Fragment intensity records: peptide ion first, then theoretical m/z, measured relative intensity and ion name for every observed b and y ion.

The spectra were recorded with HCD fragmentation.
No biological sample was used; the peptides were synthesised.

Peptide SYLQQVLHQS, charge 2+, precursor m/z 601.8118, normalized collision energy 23
234.11 13 y2
251.10 100 b2
356.19 1 y6^2
364.19 46 b3
371.17 69 y3
420.22 16 y7^2
476.76 84 y8^2
484.25 43 y4
485.26 8 b8^2
492.25 23 b4
549.29 16 b9^2
558.30 8 y9^2
583.32 40 y5
620.30 15 b5
711.38 47 y6
719.37 16 b6
832.46 14 b7
839.44 50 y7
952.52 41 y8
969.52 7 b8

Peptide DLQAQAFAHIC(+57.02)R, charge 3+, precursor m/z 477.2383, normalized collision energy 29
175.12 14 y1
229.12 36 b2
293.15 14 y4^2
328.67 12 y5^2
335.15 17 y2
357.18 12 b3
402.20 19 y6^2
428.21 3 b4
437.72 42 y7^2
448.23 24 y3
501.75 22 y8^2
537.27 100 y9^2
585.29 41 y4
601.30 41 y10^2
627.31 8 b6
628.30 3 b11^2
656.33 42 y5
803.40 32 y6
874.44 41 y7
1002.49 10 y8

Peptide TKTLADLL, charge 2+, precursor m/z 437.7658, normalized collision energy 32
132.10 100 y1
230.15 32 b2
245.19 21 y2
315.68 7 b6^2
331.20 13 b3
444.28 15 b4
515.32 13 b5
630.35 74 b6
645.38 2 y6
743.43 16 b7